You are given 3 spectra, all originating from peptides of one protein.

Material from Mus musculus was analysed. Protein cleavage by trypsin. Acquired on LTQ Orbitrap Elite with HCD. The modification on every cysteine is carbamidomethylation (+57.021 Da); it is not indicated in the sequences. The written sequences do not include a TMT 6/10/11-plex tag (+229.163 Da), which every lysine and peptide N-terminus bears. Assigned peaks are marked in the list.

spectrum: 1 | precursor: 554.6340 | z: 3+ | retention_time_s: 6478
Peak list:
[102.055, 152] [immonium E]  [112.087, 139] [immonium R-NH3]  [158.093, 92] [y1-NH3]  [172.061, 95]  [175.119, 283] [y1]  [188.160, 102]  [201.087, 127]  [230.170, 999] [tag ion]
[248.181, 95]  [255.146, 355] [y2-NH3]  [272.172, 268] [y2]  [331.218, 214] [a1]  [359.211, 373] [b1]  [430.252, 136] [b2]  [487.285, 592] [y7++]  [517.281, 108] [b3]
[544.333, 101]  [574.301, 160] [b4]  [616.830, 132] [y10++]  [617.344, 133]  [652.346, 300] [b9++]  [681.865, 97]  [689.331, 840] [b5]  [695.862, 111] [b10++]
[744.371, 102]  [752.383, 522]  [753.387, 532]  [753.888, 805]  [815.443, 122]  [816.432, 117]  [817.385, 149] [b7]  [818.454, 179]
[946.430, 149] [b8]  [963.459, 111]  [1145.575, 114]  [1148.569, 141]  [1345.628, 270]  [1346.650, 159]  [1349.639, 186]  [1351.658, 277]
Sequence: EASGDAGEKSPR
Assignment confidence: 99%
Other candidates: none found

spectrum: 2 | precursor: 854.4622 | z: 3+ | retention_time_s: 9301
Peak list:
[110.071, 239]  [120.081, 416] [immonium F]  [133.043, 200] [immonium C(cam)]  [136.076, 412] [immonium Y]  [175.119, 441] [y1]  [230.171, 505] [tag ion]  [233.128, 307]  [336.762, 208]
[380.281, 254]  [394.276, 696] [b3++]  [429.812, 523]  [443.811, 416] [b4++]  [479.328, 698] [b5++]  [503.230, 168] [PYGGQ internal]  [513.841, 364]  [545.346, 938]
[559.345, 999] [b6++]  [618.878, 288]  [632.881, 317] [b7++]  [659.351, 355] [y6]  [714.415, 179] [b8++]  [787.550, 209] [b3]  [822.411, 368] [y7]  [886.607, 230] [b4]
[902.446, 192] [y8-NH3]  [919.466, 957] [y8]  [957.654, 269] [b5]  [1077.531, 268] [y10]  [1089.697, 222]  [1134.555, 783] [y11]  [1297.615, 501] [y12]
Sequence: KLSVACFYGGTPYGGQIER
Assignment confidence: 99%
Other candidates: none found

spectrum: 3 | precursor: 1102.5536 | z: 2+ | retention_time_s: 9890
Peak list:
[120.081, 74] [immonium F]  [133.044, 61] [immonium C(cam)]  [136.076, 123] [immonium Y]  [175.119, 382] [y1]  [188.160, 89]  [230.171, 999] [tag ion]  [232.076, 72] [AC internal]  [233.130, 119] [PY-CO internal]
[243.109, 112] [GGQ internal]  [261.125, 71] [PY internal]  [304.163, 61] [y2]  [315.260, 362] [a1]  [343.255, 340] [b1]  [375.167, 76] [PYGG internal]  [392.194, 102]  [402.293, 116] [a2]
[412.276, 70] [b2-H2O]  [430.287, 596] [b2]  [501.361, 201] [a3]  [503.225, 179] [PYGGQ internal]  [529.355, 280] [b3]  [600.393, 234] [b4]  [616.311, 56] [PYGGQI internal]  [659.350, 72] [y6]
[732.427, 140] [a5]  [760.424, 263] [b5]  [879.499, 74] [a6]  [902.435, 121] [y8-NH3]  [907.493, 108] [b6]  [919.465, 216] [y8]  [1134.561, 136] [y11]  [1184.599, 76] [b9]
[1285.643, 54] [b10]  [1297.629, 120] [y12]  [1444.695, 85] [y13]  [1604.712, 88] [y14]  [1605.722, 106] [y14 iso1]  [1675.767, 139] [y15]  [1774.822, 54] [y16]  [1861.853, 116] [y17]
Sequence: LSVACFYGGTPYGGQIER
Assignment confidence: 99%
Other candidates: none found

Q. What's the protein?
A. Nucleolar RNA helicase 2 (Ddx21, Q9JIK5).

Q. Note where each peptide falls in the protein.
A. EASGDAGEKSPR (209-220), KLSVACFYGGTPYGGQIER (358-376), LSVACFYGGTPYGGQIER (359-376).

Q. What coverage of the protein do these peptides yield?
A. 31 of 851 residues covered (4%).